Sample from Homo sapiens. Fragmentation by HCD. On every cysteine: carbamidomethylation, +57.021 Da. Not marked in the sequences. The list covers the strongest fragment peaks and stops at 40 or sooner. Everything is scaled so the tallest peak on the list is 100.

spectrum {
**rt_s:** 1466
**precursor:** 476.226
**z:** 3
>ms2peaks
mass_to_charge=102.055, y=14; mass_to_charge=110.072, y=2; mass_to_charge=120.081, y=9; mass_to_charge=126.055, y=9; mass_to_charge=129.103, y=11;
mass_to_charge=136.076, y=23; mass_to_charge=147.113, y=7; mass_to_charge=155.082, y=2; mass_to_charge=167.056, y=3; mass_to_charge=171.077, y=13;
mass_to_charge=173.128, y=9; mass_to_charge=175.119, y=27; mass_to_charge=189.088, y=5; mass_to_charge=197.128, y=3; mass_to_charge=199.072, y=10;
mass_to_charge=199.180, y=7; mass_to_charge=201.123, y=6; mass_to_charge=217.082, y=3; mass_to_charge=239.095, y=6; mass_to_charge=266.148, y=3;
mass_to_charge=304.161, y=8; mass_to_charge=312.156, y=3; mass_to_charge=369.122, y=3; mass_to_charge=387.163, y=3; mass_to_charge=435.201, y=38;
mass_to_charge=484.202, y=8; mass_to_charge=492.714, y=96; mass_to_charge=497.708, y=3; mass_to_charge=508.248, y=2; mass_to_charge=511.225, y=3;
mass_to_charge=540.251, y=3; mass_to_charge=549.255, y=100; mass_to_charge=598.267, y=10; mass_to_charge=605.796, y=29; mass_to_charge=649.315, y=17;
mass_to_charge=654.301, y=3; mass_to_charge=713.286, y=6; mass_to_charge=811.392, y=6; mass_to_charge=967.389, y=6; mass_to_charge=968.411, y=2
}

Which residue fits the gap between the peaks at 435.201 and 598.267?
That is a gap of 163.066, so it matches tyrosine (Y) (residue mass 163.063).

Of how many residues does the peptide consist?
11 residues.

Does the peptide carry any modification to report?
No, none to report.

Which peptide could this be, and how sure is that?
ESLIDRDYMER
Posterior probability: 99%

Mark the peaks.
a1 at 102.055, immonium Y at 136.076, SL-CO internal at 173.128, y1 at 175.119, a2 at 189.088, b2-H2O at 199.072, SL internal at 201.123, b2 at 217.082, y2 at 304.161, b3-H2O at 312.156, DRD internal at 387.163, y3 at 435.201, y7-NH3++ at 484.202, y7++ at 492.714, y8-H2O++ at 540.251, y8++ at 549.255, y4 at 598.267, y9++ at 605.796, y10++ at 649.315, y5 at 713.286, b7-H2O at 811.392, y7-NH3 at 967.389

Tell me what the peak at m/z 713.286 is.
Identity of m/z 713.286: y5 - the last 5 residues (DYMER), charge 1+.